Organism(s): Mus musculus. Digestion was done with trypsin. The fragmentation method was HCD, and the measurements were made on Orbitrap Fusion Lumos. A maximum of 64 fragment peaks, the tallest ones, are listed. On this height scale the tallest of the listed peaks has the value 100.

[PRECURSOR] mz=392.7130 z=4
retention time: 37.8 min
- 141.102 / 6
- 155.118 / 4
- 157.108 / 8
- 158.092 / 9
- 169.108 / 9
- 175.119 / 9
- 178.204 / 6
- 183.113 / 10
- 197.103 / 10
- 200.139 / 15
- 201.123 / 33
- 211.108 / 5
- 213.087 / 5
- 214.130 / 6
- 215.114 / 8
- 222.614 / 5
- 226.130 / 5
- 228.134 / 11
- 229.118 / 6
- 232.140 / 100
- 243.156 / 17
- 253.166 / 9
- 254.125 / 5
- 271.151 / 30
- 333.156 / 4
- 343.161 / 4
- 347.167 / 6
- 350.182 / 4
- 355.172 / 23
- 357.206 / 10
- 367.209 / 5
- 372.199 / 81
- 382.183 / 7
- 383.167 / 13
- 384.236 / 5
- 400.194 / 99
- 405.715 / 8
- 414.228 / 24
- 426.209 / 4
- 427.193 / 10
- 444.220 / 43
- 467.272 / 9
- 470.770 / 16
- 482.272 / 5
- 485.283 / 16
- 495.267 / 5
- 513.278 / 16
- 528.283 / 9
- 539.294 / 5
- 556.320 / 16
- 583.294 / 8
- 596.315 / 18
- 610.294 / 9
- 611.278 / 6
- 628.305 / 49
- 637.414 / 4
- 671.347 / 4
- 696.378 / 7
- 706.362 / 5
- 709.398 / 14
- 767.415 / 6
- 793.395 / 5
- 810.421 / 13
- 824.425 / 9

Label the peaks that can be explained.
157.11 (y1-H2O), 158.09 (y1-NH3), 175.12 (y1), 197.10 (b2-NH3), 200.14 (internal IN-CO), 201.12 (internal LD-CO), 213.09 (internal PD), 214.13 (b2), 215.11 (y2-NH3), 222.61 (y4²⁺), 228.13 (internal IN), 229.12 (internal LD), 232.14 (y2), 243.16 (a3), 254.13 (b3-NH3), 271.15 (b3), 343.16 (internal DIN), 347.17 (y3), 357.21 (y6²⁺), 372.20 (a4), 382.18 (b4-H2O), 383.17 (b4-NH3), 384.24 (internal NLR), 400.19 (b4), 405.72 (y7-NH3²⁺), 414.23 (y7²⁺), 426.21 (y4-H2O), 427.19 (y4-NH3), 444.22 (y4), 470.77 (y8²⁺), 482.27 (internal LRPD), 485.28 (a5), 495.27 (b5-H2O), 513.28 (b5), 528.28 (y9²⁺), 583.29 (y5-NH3), 610.29 (b6-H2O), 611.28 (b6-NH3), 628.31 (b6), 696.38 (y6-NH3), 706.36 (y13²⁺), 810.42 (y7-NH3)

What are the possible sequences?
RGGELDINLRPDGR
Confidence in the match: 99%